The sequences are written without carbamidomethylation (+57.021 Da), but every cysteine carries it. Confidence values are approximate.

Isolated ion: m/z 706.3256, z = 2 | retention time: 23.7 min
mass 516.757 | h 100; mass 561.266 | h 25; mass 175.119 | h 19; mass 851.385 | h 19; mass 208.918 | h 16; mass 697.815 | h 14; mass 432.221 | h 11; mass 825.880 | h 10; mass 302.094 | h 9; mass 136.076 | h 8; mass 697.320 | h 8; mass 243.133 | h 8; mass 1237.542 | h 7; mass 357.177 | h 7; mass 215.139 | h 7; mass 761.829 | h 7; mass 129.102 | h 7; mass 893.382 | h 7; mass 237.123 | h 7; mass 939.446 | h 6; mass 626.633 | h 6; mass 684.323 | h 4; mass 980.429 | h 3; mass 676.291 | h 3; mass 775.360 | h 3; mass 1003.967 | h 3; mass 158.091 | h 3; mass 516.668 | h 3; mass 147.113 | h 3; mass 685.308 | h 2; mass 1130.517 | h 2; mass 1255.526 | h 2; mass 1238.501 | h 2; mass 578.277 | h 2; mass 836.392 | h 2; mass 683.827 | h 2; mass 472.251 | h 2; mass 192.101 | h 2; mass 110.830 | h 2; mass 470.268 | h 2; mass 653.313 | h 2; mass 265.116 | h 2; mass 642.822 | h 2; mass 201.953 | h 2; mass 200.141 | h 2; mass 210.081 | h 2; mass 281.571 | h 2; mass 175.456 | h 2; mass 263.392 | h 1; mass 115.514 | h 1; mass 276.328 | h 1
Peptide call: YTDTRVDEQER, 99%
Precursor mass error: -0.6 ppm | Observed mass: 1410.637 Da | Residues the ladder does not order: Y1-T2, T4-R5, Q9-E10
Interpreted peaks:
136.076,imm(Y)
158.091,y1-NH3
175.119,y1
237.123,a2
265.116,b2
432.221,y3
472.251,DTRV internal
516.757,y8^2
561.266,y4
676.291,y5
697.320,p-H2O^2
697.815,p-NH3^2
775.360,y6
851.385,b7
980.429,b8
1130.517,y9-NH3
1237.542,b10

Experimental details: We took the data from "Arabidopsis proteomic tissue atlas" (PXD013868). Derived from Arabidopsis thaliana. Sample conditions: strain: Columbia-0; genotype: wild type. Protein digestion was performed with trypsin. Measured on Q Exactive HF (HCD).